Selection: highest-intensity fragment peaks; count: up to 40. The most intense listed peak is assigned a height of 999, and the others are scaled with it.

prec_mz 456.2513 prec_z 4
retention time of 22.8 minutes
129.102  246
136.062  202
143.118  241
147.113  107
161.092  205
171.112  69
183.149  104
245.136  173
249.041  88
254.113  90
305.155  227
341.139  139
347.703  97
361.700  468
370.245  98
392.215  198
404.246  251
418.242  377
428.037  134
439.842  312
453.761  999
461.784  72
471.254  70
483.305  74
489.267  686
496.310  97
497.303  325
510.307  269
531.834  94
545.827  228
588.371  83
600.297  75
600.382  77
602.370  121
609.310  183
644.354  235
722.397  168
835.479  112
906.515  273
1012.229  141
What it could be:
1. SRIHDLIALANEPSSAK (confidence 0.99)
Modified residues: none
Formula: C78H132N24O26
Monoisotopic mass: 1820.9745 Da
Error: +0.9 ppm
Explained intensity: 59%
Organism: Caulobacter vibrioides
Precursor neutral mass: 1820.976 Da
Residues whose order the peaks leave open: S1-D5, N11-E12, S14-A16
Ion assignments: 147.11 (y1), 392.22 (y4), 489.27 (y5), 245.14 (y5²⁺), 609.31 (b5), 305.16 (b5²⁺), 722.40 (b6), 361.70 (b6²⁺), 835.48 (b7), 418.24 (b7²⁺), 906.52 (b8), 453.76 (b8²⁺), 510.31 (b9²⁺), 545.83 (b10²⁺), 129.10 (y1-H2O), 471.25 (y5-H2O), 600.30 (y6-H2O)

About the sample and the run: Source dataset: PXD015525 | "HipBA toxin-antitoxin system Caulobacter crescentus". The sample originates from Caulobacter vibrioides NA1000. The study examines three hipBA toxin-antitoxin modules in Caulobacter crescentus and their role in antibiotic persistence and phosphorylation of aminoacyl-tRNA synthetases. These runs are an initial phosphoproteome of unstressed wild-type NA1000 in exponential growth, analysed as strong cation exchange fractions enriched for phosphopeptides. Sample conditions: strain: NA1000; material: cells; genotype: wild type; time: exponential phase; medium: PYE; extract: SCX fraction, IMAC phosphopeptide enrichment. Digestion of the proteins employed trypsin. The instrument was Q Exactive, and the fragmentation method was HCD.